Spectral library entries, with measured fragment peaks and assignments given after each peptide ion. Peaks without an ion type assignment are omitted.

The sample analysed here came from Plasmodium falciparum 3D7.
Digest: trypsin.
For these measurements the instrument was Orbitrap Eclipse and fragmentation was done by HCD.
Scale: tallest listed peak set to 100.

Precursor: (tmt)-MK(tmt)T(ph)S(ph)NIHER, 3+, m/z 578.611
110.071; 46 [H immonium]
112.087; 8 [R-NH3 immonium]
157.108; 6 [y1-H2O]
158.092; 5 [y1-NH3]
175.119; 49 [y1]
230.170; 100 [whole tag]
287.135; 4 [y2-NH3]
304.161; 8 [y2]
333.216; 7 [a1]
359.738; 12 [b2++]
361.211; 10 [b1]
401.257; 20 [b3-H3PO4++]
424.194; 6 [y3-NH3]
441.221; 14 [y3]
545.952; 6 [prec-H3PO4+++]
554.305; 6 [y4]
668.348; 9 [y5]
737.369; 10 [y6-H3PO4]
Certainty: near certain

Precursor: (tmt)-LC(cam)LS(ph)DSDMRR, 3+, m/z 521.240
112.087; 4 [R-NH3 immonium]
133.043; 10 [C(cam) immonium]
157.108; 2 [y1-H2O]
158.092; 3 [y1-NH3]
166.114; 2 [y2++]
175.119; 38 [y1]
203.066; 2 [int(DS)]
223.121; 6 [y3-NH3++]
230.170; 36 [whole tag]
231.634; 100 [y3++]
246.127; 5 [int(C(cam)L-CO)]
274.122; 3 [int(C(cam)L)]
280.634; 2 [y4-NH3++]
288.149; 5 [int(MR)]
289.148; 3 [y4++]
314.194; 9 [y2-NH3]
315.259; 13 [a1]
323.658; 2 [y5-H2O++]
324.150; 2 [y5-NH3++]
332.663; 40 [y5++]
343.254; 28 [b1]
445.234; 17 [y3-NH3]
462.261; 6 [y3]
475.290; 7 [a2]
488.582; 21 [prec-H3PO4+++]
490.208; 3 [int(SDMR)]
503.285; 29 [b2]
560.261; 8 [y4-NH3]
561.245; 5 [y9-H3PO4++]
588.375; 2 [a3]
616.369; 3 [b3]
646.307; 3 [y5-H2O]
647.294; 8 [y5-NH3]
664.320; 3 [y5]
685.391; 2 [b4-H3PO4]
800.417; 22 [b5-H3PO4]
1002.476; 14 [b7-H3PO4]
1003.478; 14 [b7-H3PO4 isotope]
Certainty: near certain

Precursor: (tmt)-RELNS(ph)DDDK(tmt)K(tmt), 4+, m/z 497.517
193.639; 14 [b1++]
230.170; 68 [whole tag]
258.161; 17 [b2++]
314.703; 7 [b3++]
367.271; 41 [y2++]
371.724; 12 [b4++]
376.276; 42 [y1]
406.235; 16 [b5-H3PO4++]
424.784; 31 [y3++]
463.748; 27 [b6-H3PO4++]
473.023; 100 [prec-H3PO4++++]
473.273; 81 [prec-H3PO4++++ isotope]
482.297; 34 [y4++]
521.262; 15 [b7-H3PO4++]
539.811; 17 [y5++]
574.322; 19 [y6-H3PO4++]
578.775; 18 [b8-H3PO4++]
588.319; 7 [int(DDK(tmt))]
611.371; 21 [b3-NH3]
628.398; 6 [b3]
631.343; 14 [y7-H3PO4++]
725.414; 13 [b4-NH3]
742.440; 6 [b4]
926.489; 5 [b6-H3PO4]
1041.514; 4 [b7-H3PO4]
1156.541; 8 [b8-H3PO4]
Certainty: near certain